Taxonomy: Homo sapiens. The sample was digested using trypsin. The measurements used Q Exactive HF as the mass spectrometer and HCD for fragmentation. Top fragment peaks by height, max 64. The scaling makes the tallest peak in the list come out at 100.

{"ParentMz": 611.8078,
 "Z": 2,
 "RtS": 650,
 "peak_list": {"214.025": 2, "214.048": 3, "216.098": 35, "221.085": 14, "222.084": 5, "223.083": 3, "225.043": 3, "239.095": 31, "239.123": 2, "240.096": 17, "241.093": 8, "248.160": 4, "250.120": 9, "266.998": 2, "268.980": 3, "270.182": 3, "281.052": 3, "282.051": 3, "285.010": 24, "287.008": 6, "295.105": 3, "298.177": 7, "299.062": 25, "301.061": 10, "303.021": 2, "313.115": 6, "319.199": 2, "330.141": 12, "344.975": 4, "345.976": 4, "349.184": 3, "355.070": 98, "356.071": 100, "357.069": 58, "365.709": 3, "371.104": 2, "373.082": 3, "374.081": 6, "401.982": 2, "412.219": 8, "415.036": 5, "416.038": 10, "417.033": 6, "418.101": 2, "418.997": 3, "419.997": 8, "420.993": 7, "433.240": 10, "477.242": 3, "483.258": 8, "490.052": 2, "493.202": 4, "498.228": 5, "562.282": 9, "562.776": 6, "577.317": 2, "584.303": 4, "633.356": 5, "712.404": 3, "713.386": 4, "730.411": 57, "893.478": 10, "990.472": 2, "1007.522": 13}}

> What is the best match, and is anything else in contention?
#1 SQNYPK[+72.0211]NATK 90%

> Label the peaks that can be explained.
216.098 [b2] | 248.160 [y2] | 313.115 [b3-NH3] | 319.199 [y3] | 330.141 [b3] | 365.709 [y6^2] | 412.219 [int. PK[+72.0211]N] | 433.240 [y4] | 483.258 [int. PK[+72.0211]NA] | 493.202 [b4] | 584.303 [int. PK[+72.0211]NAT] | 633.356 [y5] | 712.404 [y6-H2O] | 713.386 [y6-NH3] | 730.411 [y6] | 893.478 [y7] | 1007.522 [y8]

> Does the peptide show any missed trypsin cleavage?
Missed cleavages: none.